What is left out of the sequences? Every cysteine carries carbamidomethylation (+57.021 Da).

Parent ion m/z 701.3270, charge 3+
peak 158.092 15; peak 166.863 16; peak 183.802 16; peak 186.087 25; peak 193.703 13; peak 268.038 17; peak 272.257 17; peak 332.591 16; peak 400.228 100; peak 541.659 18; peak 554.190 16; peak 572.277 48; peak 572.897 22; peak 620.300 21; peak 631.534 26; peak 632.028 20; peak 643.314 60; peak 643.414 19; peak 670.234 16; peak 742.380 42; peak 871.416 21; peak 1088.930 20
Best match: NATADGADIAETTEVAGDPQR [90%]
Mods: none; Mass error: +1.5 ppm; Share of listed intensity explained: 53%; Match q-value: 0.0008; Source protein: Periplasmic binding protein (MSMEG_1039, A0QR99); Residues: 75-95; Observed mass: 2100.959 Da; Residues the ladder does not order: N1-A2, T3-T13, G17-D18, P19-R21
Matched peaks:
peak 158.092 15 "a2"; peak 166.863 16 "unassigned"; peak 183.802 16 "unassigned"; peak 186.087 25 "b2"; peak 193.703 13 "unassigned"; peak 268.038 17 "unassigned"; peak 272.257 17 "unassigned"; peak 332.591 16 "unassigned"; peak 400.228 100 "y3"; peak 541.659 18 "unassigned"; peak 554.190 16 "unassigned"; peak 572.277 48 "y5"; peak 572.897 22 "unassigned"; peak 620.300 21 "unassigned"; peak 631.534 26 "unassigned"; peak 632.028 20 "unassigned"; peak 643.314 60 "y6"; peak 643.414 19 "unassigned"; peak 670.234 16 "unassigned"; peak 742.380 42 "y7"; peak 871.416 21 "y8"; peak 1088.930 20 "unassigned"

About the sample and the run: Origin (species): Mycolicibacterium smegmatis. Sample conditions: material: cells; genotype: CarD-FLAG; treatment: anhydrotetracycline induction; dose: 1 ng/mL anhydrotetracycline; time: stationary phase (24 h); medium: Middlebrook 7H9 with 0.2% glycerol and 0.05% Tween 80; extract: anti-FLAG immunoprecipitation eluate. Digestion of the proteins employed trypsin. Data were collected with HCD fragmentation on Orbitrap Fusion Lumos.